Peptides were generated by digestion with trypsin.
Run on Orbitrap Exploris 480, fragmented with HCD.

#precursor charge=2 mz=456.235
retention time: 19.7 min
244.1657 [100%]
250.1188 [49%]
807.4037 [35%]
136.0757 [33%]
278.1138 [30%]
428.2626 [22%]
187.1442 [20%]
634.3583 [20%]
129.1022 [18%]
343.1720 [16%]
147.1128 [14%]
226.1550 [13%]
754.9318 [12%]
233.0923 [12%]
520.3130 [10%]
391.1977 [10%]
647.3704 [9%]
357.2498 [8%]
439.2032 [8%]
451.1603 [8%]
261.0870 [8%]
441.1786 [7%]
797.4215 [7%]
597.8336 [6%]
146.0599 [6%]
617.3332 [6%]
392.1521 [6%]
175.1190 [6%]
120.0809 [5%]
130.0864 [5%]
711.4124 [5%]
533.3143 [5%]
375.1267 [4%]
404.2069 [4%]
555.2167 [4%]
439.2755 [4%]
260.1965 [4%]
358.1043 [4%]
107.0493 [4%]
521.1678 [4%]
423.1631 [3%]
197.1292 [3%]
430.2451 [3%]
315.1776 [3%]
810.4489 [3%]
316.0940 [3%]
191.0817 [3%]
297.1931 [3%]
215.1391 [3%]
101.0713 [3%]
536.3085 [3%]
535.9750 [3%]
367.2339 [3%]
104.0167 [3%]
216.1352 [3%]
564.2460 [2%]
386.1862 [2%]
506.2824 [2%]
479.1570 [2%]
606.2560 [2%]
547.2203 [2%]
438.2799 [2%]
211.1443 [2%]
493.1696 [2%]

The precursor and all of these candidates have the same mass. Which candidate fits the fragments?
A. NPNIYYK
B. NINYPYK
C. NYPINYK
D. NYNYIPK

Answer: D
Matched fragment ions of the b and y series: 2 for A, 2 for B, 4 for C and 9 for D.

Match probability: 99%
Ions assigned: 147.1128 (y1) | 244.1657 (y2) | 357.2498 (y3) | 520.3130 (y4) | 634.3583 (y5) | 797.4215 (y6) | 278.1138 (b2) | 392.1521 (b3) | 555.2167 (b4) | 129.1022 (y1-H2O) | 130.0864 (y1-NH3) | 226.1550 (y2-H2O) | 617.3332 (y5-NH3) | 261.0870 (b2-NH3) | 375.1267 (b3-NH3) | 250.1188 (a2) | 211.1443 (internal IP) | 391.1977 (internal NYI) | 441.1786 (internal YNY) | 136.0757 (immonium Y)